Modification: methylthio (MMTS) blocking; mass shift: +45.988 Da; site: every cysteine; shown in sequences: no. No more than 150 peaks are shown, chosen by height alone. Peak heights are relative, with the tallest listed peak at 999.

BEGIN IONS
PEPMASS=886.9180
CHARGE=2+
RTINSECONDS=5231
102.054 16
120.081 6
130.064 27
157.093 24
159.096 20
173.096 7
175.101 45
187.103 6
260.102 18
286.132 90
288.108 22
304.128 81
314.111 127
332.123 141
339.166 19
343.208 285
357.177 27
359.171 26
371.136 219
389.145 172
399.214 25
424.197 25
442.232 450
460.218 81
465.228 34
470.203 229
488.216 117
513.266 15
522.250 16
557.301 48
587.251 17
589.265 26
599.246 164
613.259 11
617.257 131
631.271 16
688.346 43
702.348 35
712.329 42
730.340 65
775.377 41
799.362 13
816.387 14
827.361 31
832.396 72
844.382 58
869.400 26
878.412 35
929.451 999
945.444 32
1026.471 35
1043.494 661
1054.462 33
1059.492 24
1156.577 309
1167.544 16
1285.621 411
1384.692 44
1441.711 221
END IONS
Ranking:
- EW[Oxidation]GVEINPGSMDVPAR - 75%
Fragment ions:
* 102.054 = a(1)
* 260.102 = int(W[Oxidation]G)
* 304.128 = a(2)
* 314.111 = b(2)-H2O
* 332.123 = b(2)
* 339.166 = int(EIN-H2O)
* 343.208 = y(3)
* 357.177 = int(EIN)
* 359.171 = int(W[Oxidation]GV)
* 371.136 = b(3)-H2O
* 389.145 = b(3)
* 460.218 = a(4)
* 465.228 = y(9)(2+)
* 470.203 = b(4)-H2O
* 488.216 = b(4)
* 522.250 = y(10)(2+)
* 557.301 = y(5)
* 587.251 = int(PGSMDV)
* 589.265 = a(5)
* 599.246 = b(5)-H2O
* 617.257 = b(5)
* 688.346 = y(6)
* 702.348 = a(6)
* 712.329 = b(6)-H2O
* 730.340 = b(6)
* 775.377 = y(7)
* 816.387 = a(7)
* 827.361 = b(7)-NH3
* 832.396 = y(8)
* 844.382 = b(7)
* 878.412 = precursor-NH3(2+)
* 929.451 = y(9)
* 1026.471 = y(10)-NH3
* 1043.494 = y(10)
* 1156.577 = y(11)
* 1285.621 = y(12)
* 1384.692 = y(13)
* 1441.711 = y(14)

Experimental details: Organism: Paramecium triaurelia. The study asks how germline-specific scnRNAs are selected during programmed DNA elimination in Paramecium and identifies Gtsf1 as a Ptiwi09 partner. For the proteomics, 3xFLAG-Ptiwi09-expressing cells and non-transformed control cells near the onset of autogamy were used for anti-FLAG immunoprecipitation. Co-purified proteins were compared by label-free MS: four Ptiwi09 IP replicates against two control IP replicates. The sample: strain: 51; material: whole cells; time: about 1.5 h before onset of autogamy; extract: anti-FLAG immunoprecipitation. The proteins underwent trypsin digestion. The data come from LTQ Orbitrap Elite.